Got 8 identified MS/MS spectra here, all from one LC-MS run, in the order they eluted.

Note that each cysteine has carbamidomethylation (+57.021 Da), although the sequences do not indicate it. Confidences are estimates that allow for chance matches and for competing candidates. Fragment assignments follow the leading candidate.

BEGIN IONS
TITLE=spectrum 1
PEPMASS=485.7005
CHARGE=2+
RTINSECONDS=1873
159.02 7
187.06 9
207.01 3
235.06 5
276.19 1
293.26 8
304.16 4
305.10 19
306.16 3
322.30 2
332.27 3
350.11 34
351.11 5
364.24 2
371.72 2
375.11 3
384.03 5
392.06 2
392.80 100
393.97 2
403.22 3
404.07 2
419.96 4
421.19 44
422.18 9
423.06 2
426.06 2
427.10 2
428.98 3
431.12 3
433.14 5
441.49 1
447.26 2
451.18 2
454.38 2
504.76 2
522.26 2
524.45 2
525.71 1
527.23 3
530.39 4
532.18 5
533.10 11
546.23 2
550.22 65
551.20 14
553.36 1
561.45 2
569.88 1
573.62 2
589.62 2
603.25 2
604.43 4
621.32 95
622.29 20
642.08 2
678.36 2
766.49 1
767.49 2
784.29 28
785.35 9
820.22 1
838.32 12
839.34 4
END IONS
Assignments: y2 +CN 293.26 | y4 +EK 550.22 | y5 +A 621.32 | y6 +Y 784.29 | y6++ 392.80 | b2 +DA 187.06 | b3 +Y 350.11 | b7 838.32 | y5-H2O 603.25 | b3-H2O 332.27 | a2 159.02 | y3 or b4 421.19 | b3 13C 351.11 | y4 13C 551.20 | y5 13C 622.29 | y6 13C 785.35 | b7 13C 839.34
Suggested sequence: DAYAEKCN
Certainty: 99%
Alternatives: none found

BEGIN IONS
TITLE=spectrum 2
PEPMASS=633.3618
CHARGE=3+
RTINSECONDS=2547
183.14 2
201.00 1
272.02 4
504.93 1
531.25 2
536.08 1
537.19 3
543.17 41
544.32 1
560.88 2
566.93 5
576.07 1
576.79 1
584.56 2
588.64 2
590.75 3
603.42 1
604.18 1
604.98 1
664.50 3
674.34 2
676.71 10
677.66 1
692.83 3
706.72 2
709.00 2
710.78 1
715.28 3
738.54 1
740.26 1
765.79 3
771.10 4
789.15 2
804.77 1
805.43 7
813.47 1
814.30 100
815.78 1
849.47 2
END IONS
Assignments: y14++ 664.50 | y16++ +TT 765.79 | y17++ +P 814.30 | y17+++ 543.17 | y18+++ +A 566.93 | b3 +[Acetyl]-SAA 272.02
Suggested sequence: [Acetyl]-SAAPTTAPVAAVSKKGKKSG
Certainty: 90%
Alternatives: none found

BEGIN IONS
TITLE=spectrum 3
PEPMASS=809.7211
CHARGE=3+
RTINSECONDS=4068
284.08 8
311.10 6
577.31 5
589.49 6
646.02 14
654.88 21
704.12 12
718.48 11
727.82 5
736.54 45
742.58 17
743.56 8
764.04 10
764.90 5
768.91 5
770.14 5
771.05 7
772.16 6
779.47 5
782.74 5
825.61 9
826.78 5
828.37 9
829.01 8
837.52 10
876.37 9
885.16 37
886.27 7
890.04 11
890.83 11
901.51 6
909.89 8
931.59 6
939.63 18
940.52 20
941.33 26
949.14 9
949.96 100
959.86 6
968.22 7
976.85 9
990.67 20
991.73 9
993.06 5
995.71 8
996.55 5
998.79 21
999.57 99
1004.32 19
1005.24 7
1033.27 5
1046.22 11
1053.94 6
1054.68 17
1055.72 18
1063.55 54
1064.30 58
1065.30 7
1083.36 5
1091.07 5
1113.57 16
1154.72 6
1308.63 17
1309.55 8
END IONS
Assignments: y9++ 577.31 | y12++ +NMK 764.04 | y13++ +E 828.37 | y14++ +I 885.16 | y17++ +EVE 1063.55 | y18+++ +V 742.58 | b8 901.51 | b19++ 1154.72 | y6-H2O 779.47 | y15-H2O++ 940.52 | y17-H2O++ 1054.68 | y18-H2O+++ 736.54 | b3-H2O 284.08
Suggested sequence: DSVEVEIENMKNNKRETYQT
Certainty: 90%
Alternatives: none found

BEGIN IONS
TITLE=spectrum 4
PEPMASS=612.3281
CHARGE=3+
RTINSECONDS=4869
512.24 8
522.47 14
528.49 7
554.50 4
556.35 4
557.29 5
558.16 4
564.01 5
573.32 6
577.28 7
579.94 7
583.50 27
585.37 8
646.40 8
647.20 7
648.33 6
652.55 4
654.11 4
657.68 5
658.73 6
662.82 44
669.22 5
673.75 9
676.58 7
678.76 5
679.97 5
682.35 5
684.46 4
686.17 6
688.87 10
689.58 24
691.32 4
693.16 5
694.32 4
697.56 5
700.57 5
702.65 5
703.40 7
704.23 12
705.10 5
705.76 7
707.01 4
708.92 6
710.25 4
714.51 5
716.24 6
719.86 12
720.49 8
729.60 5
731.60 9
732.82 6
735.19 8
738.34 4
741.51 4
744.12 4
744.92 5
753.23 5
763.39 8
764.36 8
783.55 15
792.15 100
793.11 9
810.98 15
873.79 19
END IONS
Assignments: y5 512.24 | y7 +AV 682.35 | b6 556.35 | b14++ 662.82 | b15++ +D 719.86 | b17++ +SG 792.15 | b18++ +Y 873.79
Suggested sequence: DKLGAAIGATRVAVDSGYA
Certainty: 90%
Alternatives: none found

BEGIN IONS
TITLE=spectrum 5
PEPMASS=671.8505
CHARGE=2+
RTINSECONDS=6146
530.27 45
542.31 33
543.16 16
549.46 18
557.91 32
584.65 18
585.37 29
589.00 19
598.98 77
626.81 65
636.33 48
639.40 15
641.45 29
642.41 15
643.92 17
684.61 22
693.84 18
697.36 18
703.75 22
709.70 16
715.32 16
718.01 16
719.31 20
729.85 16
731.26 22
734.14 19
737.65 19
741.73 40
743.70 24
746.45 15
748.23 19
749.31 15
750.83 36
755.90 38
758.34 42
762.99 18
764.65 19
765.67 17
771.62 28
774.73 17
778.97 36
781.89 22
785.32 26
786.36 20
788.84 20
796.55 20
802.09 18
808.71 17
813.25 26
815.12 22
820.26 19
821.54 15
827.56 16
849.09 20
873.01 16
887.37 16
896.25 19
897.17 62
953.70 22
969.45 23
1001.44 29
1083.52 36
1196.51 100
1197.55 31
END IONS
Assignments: y4 530.27 | y6 +VE 758.34 | y7 +E 887.37 | y8 +N 1001.44 | y9++ +I 557.91 | b7 813.25 | b8 +R 969.45 | b9 +N 1083.52 | b9++ 542.31 | b10 +L 1196.51 | b10++ 598.98 | b10 13C 1197.55
Suggested sequence: DIINEVERNLQ
Certainty: 99%
Alternatives: none found

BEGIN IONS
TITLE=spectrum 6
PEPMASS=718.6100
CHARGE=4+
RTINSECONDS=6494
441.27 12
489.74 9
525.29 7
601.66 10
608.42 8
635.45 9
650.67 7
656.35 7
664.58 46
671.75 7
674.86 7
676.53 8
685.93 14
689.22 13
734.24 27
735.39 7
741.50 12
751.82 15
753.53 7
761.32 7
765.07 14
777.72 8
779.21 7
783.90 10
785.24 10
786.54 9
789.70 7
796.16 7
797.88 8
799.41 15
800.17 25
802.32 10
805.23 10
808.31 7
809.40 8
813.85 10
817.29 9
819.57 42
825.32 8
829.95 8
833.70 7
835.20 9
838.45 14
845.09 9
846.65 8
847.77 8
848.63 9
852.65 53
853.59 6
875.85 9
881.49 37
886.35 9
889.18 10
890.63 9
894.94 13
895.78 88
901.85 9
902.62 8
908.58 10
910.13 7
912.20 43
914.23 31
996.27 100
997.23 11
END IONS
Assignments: y8 908.58 | y16++ 912.20 | y18++ +PA 996.27 | y18+++ 664.58 | b6 635.45 | b7 +V 734.24 | b8 +F 881.49 | b8++ 441.27 | b9++ +P 489.74 | b10++ +A 525.29 | b22+++ 819.57 | b23+++ +V 852.65 | b25+++ +QG 914.23 | b7 13C 735.39
Suggested sequence: DHGPPMVFPAPFGRELSKEEAYVQGL
Certainty: 99%
Alternatives: none found

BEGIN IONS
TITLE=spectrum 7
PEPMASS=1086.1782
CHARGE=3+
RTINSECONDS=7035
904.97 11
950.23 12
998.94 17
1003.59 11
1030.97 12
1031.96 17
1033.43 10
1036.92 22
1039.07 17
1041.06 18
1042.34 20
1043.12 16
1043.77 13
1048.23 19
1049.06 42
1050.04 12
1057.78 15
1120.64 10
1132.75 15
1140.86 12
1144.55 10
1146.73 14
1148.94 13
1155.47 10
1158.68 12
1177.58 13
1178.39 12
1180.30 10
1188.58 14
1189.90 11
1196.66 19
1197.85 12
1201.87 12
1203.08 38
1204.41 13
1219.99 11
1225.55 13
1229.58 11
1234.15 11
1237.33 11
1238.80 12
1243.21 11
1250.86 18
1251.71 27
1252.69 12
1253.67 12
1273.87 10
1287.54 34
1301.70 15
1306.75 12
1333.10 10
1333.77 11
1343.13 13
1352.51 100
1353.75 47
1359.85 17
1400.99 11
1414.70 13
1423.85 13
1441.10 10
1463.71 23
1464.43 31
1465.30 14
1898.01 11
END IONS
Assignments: y10 1229.58 | y12 +GH 1423.85 | y16 1898.01 | y17++ +Y 1030.97 | y20++ +TSE 1189.90 | y23++ +PDL 1352.51 | b10 1196.66 | b24++ 1463.71 | b10 13C 1197.85
Suggested sequence: DFYKPDLTSEYPYVDGHFSLECYVKAL
Certainty: 90%
Alternatives: none found

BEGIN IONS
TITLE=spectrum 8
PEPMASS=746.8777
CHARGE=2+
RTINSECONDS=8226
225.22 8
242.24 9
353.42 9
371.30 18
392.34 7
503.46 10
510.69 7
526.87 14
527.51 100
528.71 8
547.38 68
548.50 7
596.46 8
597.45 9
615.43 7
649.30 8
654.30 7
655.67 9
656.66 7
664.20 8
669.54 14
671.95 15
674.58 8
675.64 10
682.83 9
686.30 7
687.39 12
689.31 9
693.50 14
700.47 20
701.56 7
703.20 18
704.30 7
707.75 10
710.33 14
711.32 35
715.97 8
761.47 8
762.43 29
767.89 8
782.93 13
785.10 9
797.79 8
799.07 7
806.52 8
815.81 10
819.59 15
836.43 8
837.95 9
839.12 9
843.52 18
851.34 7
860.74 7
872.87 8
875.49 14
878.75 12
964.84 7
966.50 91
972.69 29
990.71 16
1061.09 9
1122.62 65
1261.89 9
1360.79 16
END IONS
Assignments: y5 527.51 | y6 +F 674.58 | y8 +FG 878.75 | y10 +PF 1122.62 | b3 +[Acetyl]-SLQ 371.30 | b5 +PF 615.43 | b6 +F 762.43 | b7 +G 819.59 | b8 +F 966.50 | b11 +PPT 1261.89 | b12 +V 1360.79 | b2-H2O 225.22 | b3-H2O 353.42 | b5-H2O 597.45 | y5 13C 528.71
Suggested sequence: [Acetyl]-SLQPFFGFPPTVN
Certainty: 99%
Alternatives: none found

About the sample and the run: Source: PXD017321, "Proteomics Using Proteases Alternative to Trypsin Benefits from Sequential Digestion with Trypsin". This one is from Schizosaccharomyces pombe OY26. Acquisition: CID on LTQ Orbitrap Elite. Low-resolution MS/MS; allow 0.5 m/z on fragment masses.